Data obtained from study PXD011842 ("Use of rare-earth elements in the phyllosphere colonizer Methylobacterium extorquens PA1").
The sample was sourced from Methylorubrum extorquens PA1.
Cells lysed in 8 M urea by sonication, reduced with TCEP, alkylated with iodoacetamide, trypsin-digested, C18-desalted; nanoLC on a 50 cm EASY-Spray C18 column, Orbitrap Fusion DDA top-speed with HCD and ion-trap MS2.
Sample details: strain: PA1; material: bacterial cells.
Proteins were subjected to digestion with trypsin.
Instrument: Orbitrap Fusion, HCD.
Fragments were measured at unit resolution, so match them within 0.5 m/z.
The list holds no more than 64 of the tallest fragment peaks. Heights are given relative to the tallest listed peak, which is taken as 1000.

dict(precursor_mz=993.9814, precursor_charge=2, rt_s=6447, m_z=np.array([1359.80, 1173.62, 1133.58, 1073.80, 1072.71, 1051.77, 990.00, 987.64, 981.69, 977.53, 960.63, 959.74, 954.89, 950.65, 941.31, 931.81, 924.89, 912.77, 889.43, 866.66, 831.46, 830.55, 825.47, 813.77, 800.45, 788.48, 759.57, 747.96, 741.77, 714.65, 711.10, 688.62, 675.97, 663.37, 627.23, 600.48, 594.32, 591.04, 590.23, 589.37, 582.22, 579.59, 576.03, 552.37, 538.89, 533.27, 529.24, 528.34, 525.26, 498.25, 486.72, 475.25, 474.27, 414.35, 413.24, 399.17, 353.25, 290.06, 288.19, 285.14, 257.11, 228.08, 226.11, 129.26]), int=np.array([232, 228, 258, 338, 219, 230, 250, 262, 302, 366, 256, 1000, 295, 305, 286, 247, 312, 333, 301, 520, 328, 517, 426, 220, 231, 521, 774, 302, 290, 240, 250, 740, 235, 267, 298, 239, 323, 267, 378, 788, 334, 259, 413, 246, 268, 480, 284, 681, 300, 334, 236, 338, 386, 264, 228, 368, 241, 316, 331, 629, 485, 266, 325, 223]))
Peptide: (carb)-GALNETNGDLEAAVDWLR (probable)
Formula: C84H131N25O31; Protein match: Elongation factor Ts (tsf, A9W4G4); Protein positions: 25-42; Taxon: Methylorubrum extorquens; Measured neutral mass: 1985.948 Da; Residues the ladder does not order: G1-L3, T6-G8, L17-R18
Matched peaks: 257.11 = a3, 285.14 = b3, 288.19 = y2, 399.17 = b4, 474.27 = y3, 528.34 = b5, 529.24 = b5 isotope, 589.37 = y4, 590.23 = y4 isotope, 594.32 = y10^2, 688.62 = y5, 759.57 = y6, 800.45 = b8, 830.55 = y7, 831.46 = y7 isotope, 959.74 = y8, 960.63 = y8 isotope, 1072.71 = y9